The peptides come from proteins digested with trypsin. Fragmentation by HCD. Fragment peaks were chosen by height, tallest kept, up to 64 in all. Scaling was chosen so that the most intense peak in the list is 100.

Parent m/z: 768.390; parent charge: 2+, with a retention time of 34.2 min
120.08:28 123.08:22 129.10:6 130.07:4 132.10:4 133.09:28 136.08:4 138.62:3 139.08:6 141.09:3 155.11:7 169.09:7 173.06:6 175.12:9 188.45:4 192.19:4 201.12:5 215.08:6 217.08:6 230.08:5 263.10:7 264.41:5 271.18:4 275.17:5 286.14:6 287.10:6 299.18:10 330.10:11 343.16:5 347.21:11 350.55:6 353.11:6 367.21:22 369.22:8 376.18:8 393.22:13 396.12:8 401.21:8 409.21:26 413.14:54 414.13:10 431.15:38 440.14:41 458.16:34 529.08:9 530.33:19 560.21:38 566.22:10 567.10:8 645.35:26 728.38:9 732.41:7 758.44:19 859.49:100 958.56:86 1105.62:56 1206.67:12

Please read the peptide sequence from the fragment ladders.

The precursor at m/z 768.390, charge 2+, has a neutral mass of 1534.765 Da.

y series from the C-terminal end, starting value H2O + H+ (19.018):
y1 175.12: +156.10 = R
y(n) 530.33: +355.21 = residues left unassigned
y(n) 645.35: +115.02 = D
y(n) 758.44: +113.09 = L/I
y(n) 859.49: +101.05 = T
y(n) 958.56: +99.07 = V
y(n) 1105.62: +147.06 = F
y(n) 1206.67: +101.05 = T
From: last y ion; to: whole peptide (MH+); difference: 329.10 = residues left unassigned

b series, N-terminal end first, starting from the mass of a proton (1.007):
b(n) 215.08: +214.07 = residues left unassigned
b(n) 330.10: +115.02 = D
b(n) 431.15: +101.05 = T

These singly charged ions give only part of the sequence: <gap 214.07>DTFVTLD<gap 355.21>R. Mass does not tell L from I, so L stands for either.

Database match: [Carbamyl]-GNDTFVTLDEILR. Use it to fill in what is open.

[Carbamyl]-GN weighs 214.070, for the gap of 214.07.
EIL weighs 355.211, for the gap of 355.21.
Calculated mass 1534.763 Da; observed 1534.765 Da.

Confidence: 0.99
Ion assignments: [(120.08, "F immonium"), (175.12, "y1"), (201.12, "internal VT"), (215.08, "b2"), (217.08, "internal DT"), (230.08, "internal ND"), (271.18, "y2-NH3"), (330.10, "b3"), (413.14, "b4-H2O"), (414.13, "b4-NH3"), (431.15, "b4"), (530.33, "y4"), (560.21, "b5-H2O"), (645.35, "y5"), (758.44, "y6"), (859.49, "y7"), (958.56, "y8"), (1105.62, "y9"), (1206.67, "y10")]